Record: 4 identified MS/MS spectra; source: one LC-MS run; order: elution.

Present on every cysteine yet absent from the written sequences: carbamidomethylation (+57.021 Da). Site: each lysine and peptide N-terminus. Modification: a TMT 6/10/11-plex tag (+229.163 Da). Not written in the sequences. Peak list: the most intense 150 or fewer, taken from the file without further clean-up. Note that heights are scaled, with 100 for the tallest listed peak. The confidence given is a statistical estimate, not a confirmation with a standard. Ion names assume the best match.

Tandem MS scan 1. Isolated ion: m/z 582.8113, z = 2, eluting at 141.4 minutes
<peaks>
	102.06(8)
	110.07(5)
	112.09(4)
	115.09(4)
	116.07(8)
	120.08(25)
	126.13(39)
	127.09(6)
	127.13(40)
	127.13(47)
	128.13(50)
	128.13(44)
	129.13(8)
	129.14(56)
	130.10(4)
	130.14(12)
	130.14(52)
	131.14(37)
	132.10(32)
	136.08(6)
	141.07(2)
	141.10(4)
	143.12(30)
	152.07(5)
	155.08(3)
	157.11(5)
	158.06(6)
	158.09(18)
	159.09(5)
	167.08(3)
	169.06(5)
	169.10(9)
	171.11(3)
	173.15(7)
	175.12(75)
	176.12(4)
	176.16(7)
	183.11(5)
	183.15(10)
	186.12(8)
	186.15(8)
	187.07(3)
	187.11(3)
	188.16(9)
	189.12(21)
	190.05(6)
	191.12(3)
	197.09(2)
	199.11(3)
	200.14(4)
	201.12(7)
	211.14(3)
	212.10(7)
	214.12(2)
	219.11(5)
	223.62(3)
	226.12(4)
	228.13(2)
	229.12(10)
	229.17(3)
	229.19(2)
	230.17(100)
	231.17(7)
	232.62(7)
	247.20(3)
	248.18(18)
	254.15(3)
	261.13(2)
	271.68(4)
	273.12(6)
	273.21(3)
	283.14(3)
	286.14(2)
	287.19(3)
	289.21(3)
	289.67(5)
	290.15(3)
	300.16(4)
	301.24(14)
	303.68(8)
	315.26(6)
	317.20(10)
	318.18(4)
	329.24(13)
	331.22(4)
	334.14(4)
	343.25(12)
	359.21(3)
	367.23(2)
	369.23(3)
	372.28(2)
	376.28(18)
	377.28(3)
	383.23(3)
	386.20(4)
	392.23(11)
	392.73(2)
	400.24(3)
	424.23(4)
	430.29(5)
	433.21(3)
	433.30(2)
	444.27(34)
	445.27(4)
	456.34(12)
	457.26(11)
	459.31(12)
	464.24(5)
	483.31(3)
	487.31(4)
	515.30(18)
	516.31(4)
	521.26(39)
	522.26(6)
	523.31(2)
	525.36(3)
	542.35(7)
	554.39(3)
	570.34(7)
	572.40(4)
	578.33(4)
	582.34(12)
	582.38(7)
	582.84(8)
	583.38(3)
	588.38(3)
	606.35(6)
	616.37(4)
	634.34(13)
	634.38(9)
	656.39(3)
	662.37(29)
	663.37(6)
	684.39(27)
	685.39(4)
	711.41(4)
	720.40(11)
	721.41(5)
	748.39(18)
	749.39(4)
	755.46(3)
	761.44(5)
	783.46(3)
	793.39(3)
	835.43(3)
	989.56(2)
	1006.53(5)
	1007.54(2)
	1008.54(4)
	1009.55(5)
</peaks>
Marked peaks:
| m/z | ion |
|---|---|
| 132.10 | y1 +L |
| 189.12 | y2 +G |
| 317.20 | b1 +S |
| 464.24 | b2 +M(ox) |
| 521.26 | b3 +G |
| 634.34 | b4 +L |
| 748.39 | b5 +N |
| 171.11 | y2-H2O |
| 300.16 | y3-H2O |
| 400.24 | b2-CH4SO |
| 457.26 | b3-CH4SO |
| 570.34 | b4-CH4SO |
| 684.39 | b5-CH4SO |
| 783.46 | b6-CH4SO |
| 289.21 | a1 |
| 606.35 | a4 |
| 102.06 | E immonium |
| 230.17 | tag ion |
| 126.13 | tag reporter |
| 127.13 | tag reporter |
| 127.13 | tag reporter |
| 128.13 | tag reporter |
| 128.13 | tag reporter |
| 129.13 | tag reporter |
| 129.14 | tag reporter |
| 130.14 | tag reporter |
| 130.14 | tag reporter |
| 131.14 | tag reporter |
| 231.17 | tag ion+i |
| 522.26 | b3+i |
| 685.39 | b5-CH4SO+i |
| 749.39 | b5+i |
Rank 1: SM(ox)GLNVEGL (90%)
Bonds covered: 7 of 8
Order not shown by the fragments: V6-E7

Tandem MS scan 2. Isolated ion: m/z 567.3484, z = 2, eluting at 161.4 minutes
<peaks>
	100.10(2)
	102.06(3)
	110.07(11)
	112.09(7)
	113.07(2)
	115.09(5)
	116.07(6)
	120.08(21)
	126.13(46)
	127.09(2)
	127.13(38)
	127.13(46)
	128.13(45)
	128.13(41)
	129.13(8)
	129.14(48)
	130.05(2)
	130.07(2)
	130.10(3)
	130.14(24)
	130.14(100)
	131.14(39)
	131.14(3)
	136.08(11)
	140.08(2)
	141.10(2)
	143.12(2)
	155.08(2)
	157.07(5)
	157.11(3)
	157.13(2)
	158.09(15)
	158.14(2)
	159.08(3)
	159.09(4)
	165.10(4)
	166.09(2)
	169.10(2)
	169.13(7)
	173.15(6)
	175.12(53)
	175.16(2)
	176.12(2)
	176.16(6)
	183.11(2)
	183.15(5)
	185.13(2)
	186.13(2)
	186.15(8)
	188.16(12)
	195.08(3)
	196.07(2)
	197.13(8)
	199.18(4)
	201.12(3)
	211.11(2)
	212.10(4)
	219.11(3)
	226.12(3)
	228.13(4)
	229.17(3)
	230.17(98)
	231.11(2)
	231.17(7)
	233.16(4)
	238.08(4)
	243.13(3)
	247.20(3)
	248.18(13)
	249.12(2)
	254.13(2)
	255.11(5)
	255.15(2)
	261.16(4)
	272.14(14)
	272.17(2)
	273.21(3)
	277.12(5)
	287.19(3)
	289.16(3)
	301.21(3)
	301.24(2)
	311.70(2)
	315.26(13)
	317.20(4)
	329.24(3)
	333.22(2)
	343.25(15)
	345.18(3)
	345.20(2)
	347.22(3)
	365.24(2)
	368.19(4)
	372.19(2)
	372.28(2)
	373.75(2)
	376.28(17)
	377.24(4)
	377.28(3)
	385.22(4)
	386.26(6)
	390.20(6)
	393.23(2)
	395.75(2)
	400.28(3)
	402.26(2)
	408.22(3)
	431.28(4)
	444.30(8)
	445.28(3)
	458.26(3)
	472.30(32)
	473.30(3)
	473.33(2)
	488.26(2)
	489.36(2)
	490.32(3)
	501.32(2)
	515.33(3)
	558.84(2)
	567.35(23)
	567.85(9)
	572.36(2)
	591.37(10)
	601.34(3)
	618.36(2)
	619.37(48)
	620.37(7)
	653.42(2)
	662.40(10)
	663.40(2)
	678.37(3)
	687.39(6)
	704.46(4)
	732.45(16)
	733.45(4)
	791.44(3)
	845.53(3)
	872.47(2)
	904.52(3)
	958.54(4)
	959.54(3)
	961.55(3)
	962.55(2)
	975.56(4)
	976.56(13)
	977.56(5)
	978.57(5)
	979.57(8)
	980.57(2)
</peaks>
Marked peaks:
| m/z | ion |
|---|---|
| 175.12 | y1 +R |
| 289.16 | y2 +N |
| 515.33 | y4 +II |
| 662.40 | y5 +F |
| 791.44 | y6 +E |
| 343.25 | b1 +L |
| 472.30 | b2 +E |
| 619.37 | b3 +F |
| 732.45 | b4 +I |
| 845.53 | b5 +I |
| 157.11 | y1-H2O |
| 158.09 | y1-NH3 |
| 272.14 | y2-NH3 |
| 385.22 | y3-NH3 |
| 315.26 | a1 |
| 444.30 | a2 |
| 591.37 | a3 |
| 704.46 | a4 |
| 558.84 | prec-NH3^2 |
| 567.35 | prec^2 |
| 372.19 | int EFI-H2O |
| 390.20 | int EFI |
| 102.06 | E immonium |
| 112.09 | R-NH3 immonium |
| 120.08 | F immonium |
| 230.17 | tag ion |
| 126.13 | tag reporter |
| 127.13 | tag reporter |
| 127.13 | tag reporter |
| 128.13 | tag reporter |
| 128.13 | tag reporter |
| 129.13 | tag reporter |
| 129.14 | tag reporter |
| 130.14 | tag reporter |
| 130.14 | tag reporter |
| 131.14 | tag reporter |
| 131.14 | tag reporter |
| 176.12 | y1+i |
| 231.17 | tag ion+i |
| 473.30 | b2+i |
| 567.85 | prec^2+i |
| 620.37 | b3+i |
| 663.40 | y5+i |
| 733.45 | b4+i |
Rank 1: LEFIINR (95%)
Bonds covered: 6 of 6
Order not shown by the fragments: none

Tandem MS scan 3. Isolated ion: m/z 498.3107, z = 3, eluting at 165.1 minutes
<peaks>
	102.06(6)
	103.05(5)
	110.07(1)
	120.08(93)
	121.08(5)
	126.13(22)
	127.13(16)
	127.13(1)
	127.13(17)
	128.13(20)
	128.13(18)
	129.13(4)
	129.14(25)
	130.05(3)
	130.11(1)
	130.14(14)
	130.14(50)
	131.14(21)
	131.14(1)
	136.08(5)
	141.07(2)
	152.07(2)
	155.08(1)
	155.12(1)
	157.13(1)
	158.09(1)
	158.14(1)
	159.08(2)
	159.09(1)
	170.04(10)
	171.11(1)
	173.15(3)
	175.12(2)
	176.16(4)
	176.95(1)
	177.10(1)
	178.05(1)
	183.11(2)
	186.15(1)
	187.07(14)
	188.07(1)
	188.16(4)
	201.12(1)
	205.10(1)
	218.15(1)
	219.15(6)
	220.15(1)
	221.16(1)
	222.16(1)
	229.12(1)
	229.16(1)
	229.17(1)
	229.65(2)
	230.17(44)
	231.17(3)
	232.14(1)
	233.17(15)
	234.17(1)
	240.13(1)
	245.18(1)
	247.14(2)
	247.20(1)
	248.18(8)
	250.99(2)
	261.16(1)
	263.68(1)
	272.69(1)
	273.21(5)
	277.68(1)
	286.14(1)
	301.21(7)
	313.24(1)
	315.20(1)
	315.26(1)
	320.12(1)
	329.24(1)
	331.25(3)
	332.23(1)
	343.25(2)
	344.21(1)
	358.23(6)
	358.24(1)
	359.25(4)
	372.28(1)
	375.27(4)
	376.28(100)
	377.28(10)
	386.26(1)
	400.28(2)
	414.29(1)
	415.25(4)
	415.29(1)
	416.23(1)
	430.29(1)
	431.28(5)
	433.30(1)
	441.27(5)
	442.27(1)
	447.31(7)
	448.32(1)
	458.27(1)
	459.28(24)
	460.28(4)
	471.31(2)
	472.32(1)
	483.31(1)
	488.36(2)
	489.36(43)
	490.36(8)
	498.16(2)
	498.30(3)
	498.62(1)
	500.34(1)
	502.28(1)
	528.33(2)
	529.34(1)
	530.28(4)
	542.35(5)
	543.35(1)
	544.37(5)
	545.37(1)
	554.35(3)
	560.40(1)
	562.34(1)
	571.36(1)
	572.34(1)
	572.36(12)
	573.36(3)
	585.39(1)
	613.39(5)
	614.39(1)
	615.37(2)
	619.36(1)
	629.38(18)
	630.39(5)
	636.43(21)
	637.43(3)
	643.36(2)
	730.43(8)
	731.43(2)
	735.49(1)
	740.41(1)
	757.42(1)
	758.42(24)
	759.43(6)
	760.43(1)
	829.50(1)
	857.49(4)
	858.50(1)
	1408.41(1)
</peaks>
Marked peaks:
| m/z | ion |
|---|---|
| 376.28 | y1 +K |
| 489.36 | y2 +I |
| 245.18 | y2^2 |
| 636.43 | y3 +F |
| 735.49 | y4 +V |
| 301.21 | b1 +A |
| 358.23 | b2 +G |
| 459.28 | b3 +T |
| 572.36 | b4 +I |
| 629.38 | b5 +G |
| 758.42 | b6 +E |
| 857.49 | b7 +V |
| 359.25 | y1-NH3 |
| 441.27 | b3-H2O |
| 554.35 | b4-H2O |
| 740.41 | b6-H2O |
| 273.21 | a1 |
| 431.28 | a3 |
| 544.37 | a4 |
| 730.43 | a6 |
| 829.50 | a7 |
| 141.07 | int GT-H2O |
| 159.08 | int GT |
| 171.11 | int IG |
| 187.07 | int GE |
| 201.12 | int EV-CO |
| 219.15 | int VF-CO |
| 229.12 | int EV |
| 233.17 | int FI-CO |
| 247.14 | int VF |
| 261.16 | int FI |
| 286.14 | int GEV |
| 102.06 | E immonium |
| 120.08 | F immonium |
| 230.17 | tag ion |
| 126.13 | tag reporter |
| 127.13 | tag reporter |
| 127.13 | tag reporter |
| 127.13 | tag reporter |
| 128.13 | tag reporter |
| 128.13 | tag reporter |
| 129.13 | tag reporter |
| 129.14 | tag reporter |
| 130.14 | tag reporter |
| 130.14 | tag reporter |
| 131.14 | tag reporter |
| 131.14 | tag reporter |
| 121.08 | F immonium+i |
| 188.07 | int GE+i |
| 220.15 | int VF-CO+i |
| 231.17 | tag ion+i |
| 234.17 | int FI-CO+i |
| 377.28 | y1+i |
| 442.27 | b3-H2O+i |
| 460.28 | b3+i |
| 490.36 | y2+i |
| 545.37 | a4+i |
| 573.36 | b4+i |
| 630.39 | b5+i |
| 637.43 | y3+i |
| 731.43 | a6+i |
| 759.43 | b6+i |
| 760.43 | b6+2i |
| 858.50 | b7+i |
Rank 1: AGTIGEVFIK (99%)
Bonds covered: 9 of 9
Order not shown by the fragments: none

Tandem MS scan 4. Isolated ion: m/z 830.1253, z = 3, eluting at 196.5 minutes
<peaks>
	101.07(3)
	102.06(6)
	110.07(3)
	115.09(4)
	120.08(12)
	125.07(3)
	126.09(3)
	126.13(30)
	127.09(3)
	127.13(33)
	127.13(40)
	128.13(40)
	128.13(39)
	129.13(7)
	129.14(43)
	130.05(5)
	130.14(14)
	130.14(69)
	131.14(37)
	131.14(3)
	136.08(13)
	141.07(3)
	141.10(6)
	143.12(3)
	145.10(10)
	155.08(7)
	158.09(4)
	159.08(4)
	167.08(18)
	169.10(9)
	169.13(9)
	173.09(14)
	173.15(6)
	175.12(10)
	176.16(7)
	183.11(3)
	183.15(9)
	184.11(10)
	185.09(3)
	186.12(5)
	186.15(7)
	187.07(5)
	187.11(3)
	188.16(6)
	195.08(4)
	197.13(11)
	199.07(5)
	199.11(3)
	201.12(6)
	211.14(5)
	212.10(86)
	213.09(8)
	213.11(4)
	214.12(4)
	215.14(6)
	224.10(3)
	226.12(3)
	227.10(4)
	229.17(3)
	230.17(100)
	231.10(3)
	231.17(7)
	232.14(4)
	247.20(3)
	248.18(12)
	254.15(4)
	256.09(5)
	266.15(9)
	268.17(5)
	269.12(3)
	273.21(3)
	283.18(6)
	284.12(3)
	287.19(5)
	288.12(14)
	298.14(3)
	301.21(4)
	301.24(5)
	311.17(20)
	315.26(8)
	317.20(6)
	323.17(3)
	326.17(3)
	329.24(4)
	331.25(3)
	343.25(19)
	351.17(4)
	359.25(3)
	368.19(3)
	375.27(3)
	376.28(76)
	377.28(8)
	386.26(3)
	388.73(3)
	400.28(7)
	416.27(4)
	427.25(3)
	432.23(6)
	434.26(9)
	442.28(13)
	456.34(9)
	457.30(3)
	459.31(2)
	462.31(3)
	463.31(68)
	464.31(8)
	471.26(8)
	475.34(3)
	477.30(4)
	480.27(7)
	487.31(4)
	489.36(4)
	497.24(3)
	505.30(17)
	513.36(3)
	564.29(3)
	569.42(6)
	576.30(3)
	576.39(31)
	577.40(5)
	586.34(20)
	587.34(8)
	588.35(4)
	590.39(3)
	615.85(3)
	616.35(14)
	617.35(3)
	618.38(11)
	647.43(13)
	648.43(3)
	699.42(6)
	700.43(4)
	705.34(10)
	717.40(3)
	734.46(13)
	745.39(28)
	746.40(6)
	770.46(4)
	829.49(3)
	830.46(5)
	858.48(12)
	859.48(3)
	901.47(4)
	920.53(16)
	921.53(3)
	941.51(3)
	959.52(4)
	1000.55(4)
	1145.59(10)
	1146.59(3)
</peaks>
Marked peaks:
| m/z | ion |
|---|---|
| 376.28 | y1 +K |
| 463.31 | y2 +S |
| 576.39 | y3 +L |
| 647.43 | y4 +A |
| 734.46 | y5 +S |
| 920.53 | y7 +GE |
| 615.85 | y10^2 +PNV |
| 343.25 | b1 +L |
| 400.28 | b2 +G |
| 487.31 | b3 +S |
| 616.35 | b4 +E |
| 745.39 | b5 +E |
| 858.48 | b6 +I |
| 959.52 | b7 +T |
| 1145.59 | b9 +AD |
| 359.25 | y1-NH3 |
| 941.51 | b7-H2O |
| 315.26 | a1 |
| 459.31 | a3 |
| 588.35 | a4 |
| 717.40 | a5 |
| 288.12 | int TAD |
| 311.17 | int PNV |
| 326.17 | int DIP |
| 368.19 | int PNVG |
| 497.24 | int PNVGE |
| 102.06 | E immonium |
| 230.17 | tag ion |
| 126.13 | tag reporter |
| 127.13 | tag reporter |
| 127.13 | tag reporter |
| 128.13 | tag reporter |
| 128.13 | tag reporter |
| 129.13 | tag reporter |
| 129.14 | tag reporter |
| 130.14 | tag reporter |
| 130.14 | tag reporter |
| 131.14 | tag reporter |
| 131.14 | tag reporter |
| 231.17 | tag ion+i |
| 377.28 | y1+i |
| 464.31 | y2+i |
| 577.40 | y3+i |
| 617.35 | b4+i |
| 648.43 | y4+i |
| 746.40 | b5+i |
| 859.48 | b6+i |
| 921.53 | y7+i |
| 1146.59 | b9+i |
Rank 1: LGSEEITADIPNVGESALSK (99%)
Bonds covered: 15 of 19
Order not shown by the fragments: A8-D9, P11-V13, G14-E15
Probably co-isolated: SVCEPVQTGITAIDSM(ox)IPIGR (3+), giving y1 175.12, y2 232.14, b2 416.27, y4 442.28, b3 576.30, b4 705.34, b6 901.47

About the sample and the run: Proteolysis: trypsin. Fragment spectra were generated by HCD and measured on Q Exactive HF.